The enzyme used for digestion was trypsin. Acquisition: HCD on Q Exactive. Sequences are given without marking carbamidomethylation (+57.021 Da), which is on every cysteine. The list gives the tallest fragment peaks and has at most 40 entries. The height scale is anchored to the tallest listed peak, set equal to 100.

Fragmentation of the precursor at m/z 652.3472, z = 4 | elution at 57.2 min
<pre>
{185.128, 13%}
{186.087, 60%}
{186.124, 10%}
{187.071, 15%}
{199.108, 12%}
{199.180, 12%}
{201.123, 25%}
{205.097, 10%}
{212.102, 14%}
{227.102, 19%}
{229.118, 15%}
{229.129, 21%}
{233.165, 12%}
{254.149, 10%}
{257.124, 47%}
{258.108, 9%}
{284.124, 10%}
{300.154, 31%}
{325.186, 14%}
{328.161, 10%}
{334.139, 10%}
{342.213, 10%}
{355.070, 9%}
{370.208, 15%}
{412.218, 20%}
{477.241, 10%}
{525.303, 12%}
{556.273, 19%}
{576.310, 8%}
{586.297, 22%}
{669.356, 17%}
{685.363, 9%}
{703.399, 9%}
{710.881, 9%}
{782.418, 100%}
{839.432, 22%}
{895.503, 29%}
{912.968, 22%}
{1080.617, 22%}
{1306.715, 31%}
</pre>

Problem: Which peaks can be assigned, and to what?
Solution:
185.128,internal-AI
186.087,b3
186.124,internal-GK
187.071,internal-AD
199.108,internal-PE-CO
201.123,internal-VT
205.097,internal-FG
212.102,internal-NP
227.102,internal-PE
229.118,internal-DI
229.129,a4
257.124,b4
258.108,internal-GEA
284.124,internal-PEG
300.154,internal-IAD
334.139,internal-FGE
342.213,a5
370.208,b5
412.218,internal-PEGK
525.303,internal-PEGKL
556.273,b7
586.297,y4
669.356,b8
685.363,y5
710.881,y12^2
782.418,y6
839.432,y15^2
895.503,y7
1080.617,y9
1306.715,y11

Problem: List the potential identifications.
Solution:
* GGAAIADILFGEANPEGKLPVTFYR, probability 0.99

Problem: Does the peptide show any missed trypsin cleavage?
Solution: Missed after K18; count 1.

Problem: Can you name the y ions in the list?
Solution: y4, y5, y6, y7, y9, y11, y12 and y15.